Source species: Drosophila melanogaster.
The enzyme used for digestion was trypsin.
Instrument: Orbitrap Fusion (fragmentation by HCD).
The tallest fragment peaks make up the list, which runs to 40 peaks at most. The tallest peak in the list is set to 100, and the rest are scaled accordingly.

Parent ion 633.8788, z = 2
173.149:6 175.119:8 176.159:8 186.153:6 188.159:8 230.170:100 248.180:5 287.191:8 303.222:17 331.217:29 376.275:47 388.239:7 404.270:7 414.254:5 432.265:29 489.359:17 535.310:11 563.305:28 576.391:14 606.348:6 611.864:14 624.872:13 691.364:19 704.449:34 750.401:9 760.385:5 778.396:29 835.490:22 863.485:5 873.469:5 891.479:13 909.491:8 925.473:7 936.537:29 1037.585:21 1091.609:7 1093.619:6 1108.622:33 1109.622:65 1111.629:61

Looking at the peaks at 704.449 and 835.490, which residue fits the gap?
Peak-to-peak difference 131.041; matches methionine (M), residue mass 131.040.

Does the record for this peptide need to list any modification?
Yes. To be listed: a TMT 6/10/11-plex tag on the N-terminus and a TMT 6/10/11-plex tag on K8.

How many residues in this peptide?
Number of residues: 8.

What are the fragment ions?
376.275	y1
489.359	y2
576.391	y3
704.449	y5
835.490	y6
936.537	y7
331.217	b1
432.265	b2
563.305	b3
691.364	b5
778.396	b6
891.479	b7
414.254	b2-18
760.385	b6-18
873.469	b7-18
303.222	a1
404.270	a2
535.310	a3
750.401	a6
863.485	a7
624.872	precursor-18^2+
230.170	whole tag

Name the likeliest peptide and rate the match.
(tmt)-TTMAGSLK(tmt)
Confidence: firm

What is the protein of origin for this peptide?
Megalin, isoform A (mgl, A8JTM7), residues 2663 to 2670.